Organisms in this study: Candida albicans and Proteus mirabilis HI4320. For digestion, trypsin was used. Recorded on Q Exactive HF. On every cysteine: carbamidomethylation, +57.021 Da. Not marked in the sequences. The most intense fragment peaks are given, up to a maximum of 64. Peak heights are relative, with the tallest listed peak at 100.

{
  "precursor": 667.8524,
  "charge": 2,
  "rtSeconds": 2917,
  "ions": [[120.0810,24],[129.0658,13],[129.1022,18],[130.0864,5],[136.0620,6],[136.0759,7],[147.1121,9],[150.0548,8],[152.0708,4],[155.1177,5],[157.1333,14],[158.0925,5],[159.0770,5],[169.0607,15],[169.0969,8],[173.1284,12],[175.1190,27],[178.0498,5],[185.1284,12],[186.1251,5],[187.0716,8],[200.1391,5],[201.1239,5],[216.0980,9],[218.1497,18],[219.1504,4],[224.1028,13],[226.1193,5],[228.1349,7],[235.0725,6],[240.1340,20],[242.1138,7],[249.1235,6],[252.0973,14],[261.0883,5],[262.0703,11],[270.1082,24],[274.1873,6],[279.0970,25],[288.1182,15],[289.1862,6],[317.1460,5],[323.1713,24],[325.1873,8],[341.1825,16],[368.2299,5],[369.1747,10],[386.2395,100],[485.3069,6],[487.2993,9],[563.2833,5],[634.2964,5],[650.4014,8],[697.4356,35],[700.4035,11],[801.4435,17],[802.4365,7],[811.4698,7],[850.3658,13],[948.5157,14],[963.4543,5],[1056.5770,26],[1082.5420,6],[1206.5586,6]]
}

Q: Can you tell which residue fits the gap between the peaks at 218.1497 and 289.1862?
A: Gap 71.0365: alanine (A), residue mass 71.0371.

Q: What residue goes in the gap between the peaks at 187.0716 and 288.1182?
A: Between the peaks lies a gap of 101.0466, matching threonine (T), for which the residue mass is 101.0477.

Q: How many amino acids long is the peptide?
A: 13 amino acid residues.

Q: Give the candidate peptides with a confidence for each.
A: EGTVFTTNVPAAK
Probability correct: 0.99
Alternatives: none

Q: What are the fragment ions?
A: [(120.0810, "imm F"), (129.1022, "y1-H2O"), (130.0864, "y1-NH3"), (147.1121, "y1"), (159.0770, "a2"), (169.0607, "b2-H2O"), (187.0716, "b2"), (200.1391, "y2-H2O"), (201.1239, "y2-NH3"), (218.1497, "y2"), (219.1504, "y2+i"), (240.1340, "internal-PAA"), (270.1082, "b3-H2O"), (288.1182, "b3"), (289.1862, "y3"), (317.1460, "internal-TTN"), (368.2299, "y4-H2O"), (369.1747, "b4-H2O"), (386.2395, "y4"), (485.3069, "y5"), (700.4035, "y7"), (801.4435, "y8"), (948.5157, "y9")]

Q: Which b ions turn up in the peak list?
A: b2 and b3.